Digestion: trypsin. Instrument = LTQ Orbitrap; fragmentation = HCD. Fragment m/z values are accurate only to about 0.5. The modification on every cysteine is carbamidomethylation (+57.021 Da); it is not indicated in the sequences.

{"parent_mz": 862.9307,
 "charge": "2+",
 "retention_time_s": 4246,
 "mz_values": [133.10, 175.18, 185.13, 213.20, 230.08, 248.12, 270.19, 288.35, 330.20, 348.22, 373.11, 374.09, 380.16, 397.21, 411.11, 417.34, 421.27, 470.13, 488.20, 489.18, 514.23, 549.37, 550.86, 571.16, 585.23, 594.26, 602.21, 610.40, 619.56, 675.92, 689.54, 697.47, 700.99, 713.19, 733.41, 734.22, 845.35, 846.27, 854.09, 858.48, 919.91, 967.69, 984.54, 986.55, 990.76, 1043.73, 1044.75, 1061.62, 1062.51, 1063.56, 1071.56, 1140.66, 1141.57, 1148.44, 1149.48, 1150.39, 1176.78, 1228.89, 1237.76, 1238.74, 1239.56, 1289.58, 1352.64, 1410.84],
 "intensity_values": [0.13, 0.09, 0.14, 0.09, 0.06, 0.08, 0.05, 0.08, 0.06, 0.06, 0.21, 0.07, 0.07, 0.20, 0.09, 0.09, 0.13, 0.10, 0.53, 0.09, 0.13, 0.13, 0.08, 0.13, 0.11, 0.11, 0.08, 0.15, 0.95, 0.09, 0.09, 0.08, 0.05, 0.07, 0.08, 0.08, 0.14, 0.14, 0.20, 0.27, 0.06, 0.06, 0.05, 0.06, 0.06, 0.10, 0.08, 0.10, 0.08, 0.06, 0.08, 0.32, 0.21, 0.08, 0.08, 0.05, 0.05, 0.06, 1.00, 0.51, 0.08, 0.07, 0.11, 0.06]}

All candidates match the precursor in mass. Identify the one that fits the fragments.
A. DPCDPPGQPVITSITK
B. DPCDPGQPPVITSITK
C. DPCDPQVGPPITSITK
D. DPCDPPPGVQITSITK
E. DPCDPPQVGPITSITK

A fits best. Count of matched b and y ions: 16 for A, 14 for B, 14 for C, 14 for D and 14 for E.

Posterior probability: 99%
Interpreted peaks: 1237.76 -> y12+, 619.56 -> y12++, 488.20 -> b4+, 1238.74 -> y12+ isotope, 1140.66 -> y11+, 858.48 -> y8+, 373.11 -> b3+, 1141.57 -> y11+ isotope, 854.09 -> p-H2O++, 610.40 -> y12-H2O++, 185.13 -> a2+, 549.37 -> y5+, 571.16 -> y11++, 585.23 -> b5+, 1352.64 -> y13+, 470.13 -> b4-H2O+, 1043.73 -> y10+, 213.20 -> b2+, 489.18 -> b4+ isotope, 248.12 -> y2+, 1044.75 -> y10+ isotope, 374.09 -> b3+ isotope, 986.55 -> y9+, 230.08 -> y2-H2O+